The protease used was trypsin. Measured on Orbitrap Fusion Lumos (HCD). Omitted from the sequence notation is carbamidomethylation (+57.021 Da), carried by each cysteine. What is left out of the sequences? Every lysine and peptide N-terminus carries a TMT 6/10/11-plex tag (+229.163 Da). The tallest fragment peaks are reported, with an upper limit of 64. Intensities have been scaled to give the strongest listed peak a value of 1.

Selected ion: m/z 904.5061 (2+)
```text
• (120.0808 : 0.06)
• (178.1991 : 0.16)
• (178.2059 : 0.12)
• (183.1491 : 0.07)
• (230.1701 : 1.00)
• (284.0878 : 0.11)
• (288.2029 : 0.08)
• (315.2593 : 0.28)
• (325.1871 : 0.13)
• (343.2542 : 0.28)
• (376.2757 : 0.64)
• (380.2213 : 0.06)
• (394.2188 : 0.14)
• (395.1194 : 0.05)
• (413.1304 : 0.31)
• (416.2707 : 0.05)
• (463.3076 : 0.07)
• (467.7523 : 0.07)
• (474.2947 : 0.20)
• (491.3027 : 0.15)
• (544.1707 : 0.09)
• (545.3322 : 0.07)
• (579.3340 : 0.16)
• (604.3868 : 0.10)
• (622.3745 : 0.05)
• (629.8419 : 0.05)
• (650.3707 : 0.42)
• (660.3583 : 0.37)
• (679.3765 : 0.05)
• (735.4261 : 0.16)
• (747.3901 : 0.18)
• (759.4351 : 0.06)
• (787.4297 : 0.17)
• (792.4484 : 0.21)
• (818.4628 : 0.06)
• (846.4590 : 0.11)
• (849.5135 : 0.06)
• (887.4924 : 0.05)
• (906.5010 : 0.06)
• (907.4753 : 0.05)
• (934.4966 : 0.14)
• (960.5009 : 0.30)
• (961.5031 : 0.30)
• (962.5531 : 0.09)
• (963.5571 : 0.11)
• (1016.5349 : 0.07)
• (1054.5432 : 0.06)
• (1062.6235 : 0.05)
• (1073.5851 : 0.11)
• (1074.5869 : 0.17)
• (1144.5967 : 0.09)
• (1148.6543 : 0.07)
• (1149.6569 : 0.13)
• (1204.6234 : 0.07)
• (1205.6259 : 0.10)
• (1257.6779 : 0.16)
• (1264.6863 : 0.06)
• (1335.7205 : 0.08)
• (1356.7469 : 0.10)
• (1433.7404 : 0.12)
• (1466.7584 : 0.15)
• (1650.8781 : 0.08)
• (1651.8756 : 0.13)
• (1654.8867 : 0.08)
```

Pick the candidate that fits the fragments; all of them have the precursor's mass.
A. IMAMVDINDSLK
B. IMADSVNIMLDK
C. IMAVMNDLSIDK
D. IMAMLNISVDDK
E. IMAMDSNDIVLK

B: IMADSVNIMLDK.

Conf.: 99%
Assigned peaks: 230.1701 (whole tag), 315.2593 (a1), 343.2542 (b1), 376.2757 (y1), 474.2947 (b2), 491.3027 (y2), 545.3322 (b3), 604.3868 (y3), 660.3583 (b4), 735.4261 (y4), 747.3901 (b5), 818.4628 (a6), 846.4590 (b6), 960.5009 (b7), 961.5031 (b7 isotope), 962.5531 (y6), 1073.5851 (b8), 1148.6543 (y8), 1204.6234 (b9), 1205.6259 (b9 isotope)
Likely also present: SVYAHFPINVVIQENGSLVEIR, 3+, precursor 905.17. Ions: 288.2029 (y2), 416.2707 (b2), 579.3340 (b3), 650.3707 (b4), 787.4297 (b5), 887.4924 (y8), 934.4966 (b6), 1016.5349 (y9), 1144.5967 (y10), 1257.6779 (y11), 1356.7469 (y12)